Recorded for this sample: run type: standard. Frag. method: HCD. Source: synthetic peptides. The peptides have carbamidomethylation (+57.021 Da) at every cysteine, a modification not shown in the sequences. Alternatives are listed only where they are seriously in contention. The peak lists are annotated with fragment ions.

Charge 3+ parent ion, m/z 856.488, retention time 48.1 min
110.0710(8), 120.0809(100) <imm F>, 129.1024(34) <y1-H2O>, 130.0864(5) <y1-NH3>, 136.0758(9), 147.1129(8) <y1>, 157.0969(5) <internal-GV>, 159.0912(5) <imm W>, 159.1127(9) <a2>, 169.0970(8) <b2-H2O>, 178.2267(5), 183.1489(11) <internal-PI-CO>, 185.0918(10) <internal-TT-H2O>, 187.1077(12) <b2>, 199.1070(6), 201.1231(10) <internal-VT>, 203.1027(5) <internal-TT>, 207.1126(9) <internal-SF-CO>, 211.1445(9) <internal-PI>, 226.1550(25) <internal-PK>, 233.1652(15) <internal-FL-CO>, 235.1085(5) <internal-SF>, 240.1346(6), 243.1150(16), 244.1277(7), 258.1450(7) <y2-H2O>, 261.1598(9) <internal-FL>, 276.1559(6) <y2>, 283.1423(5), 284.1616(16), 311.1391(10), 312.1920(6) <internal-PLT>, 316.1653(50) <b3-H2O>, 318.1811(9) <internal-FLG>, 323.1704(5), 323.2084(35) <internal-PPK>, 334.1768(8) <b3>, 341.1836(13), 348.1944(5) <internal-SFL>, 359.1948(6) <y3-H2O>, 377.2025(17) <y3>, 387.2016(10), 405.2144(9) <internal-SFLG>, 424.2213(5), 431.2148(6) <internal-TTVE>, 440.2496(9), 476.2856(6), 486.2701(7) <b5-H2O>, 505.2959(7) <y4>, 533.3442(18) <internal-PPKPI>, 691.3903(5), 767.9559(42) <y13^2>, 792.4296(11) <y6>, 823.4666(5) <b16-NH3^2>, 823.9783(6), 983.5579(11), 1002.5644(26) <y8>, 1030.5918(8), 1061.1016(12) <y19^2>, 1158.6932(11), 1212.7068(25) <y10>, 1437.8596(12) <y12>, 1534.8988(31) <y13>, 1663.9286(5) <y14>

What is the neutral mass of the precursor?
Multiplying (m/z − 1.00728) by 3 gives a neutral mass of 2566.442 Da.

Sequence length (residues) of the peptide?
Length: 23 residues.

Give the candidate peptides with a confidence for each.
#1 VSFLGVTTVEPPKPIPLTWKTEK	99%

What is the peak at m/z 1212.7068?
The peak at m/z 1212.7068 comes from y10, that is, the last 10 residues (PIPLTWKTEK), charge 1+.

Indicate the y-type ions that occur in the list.
y1, y2, y3, y4, y6, y8, y10, y12, y13, y14 and y19.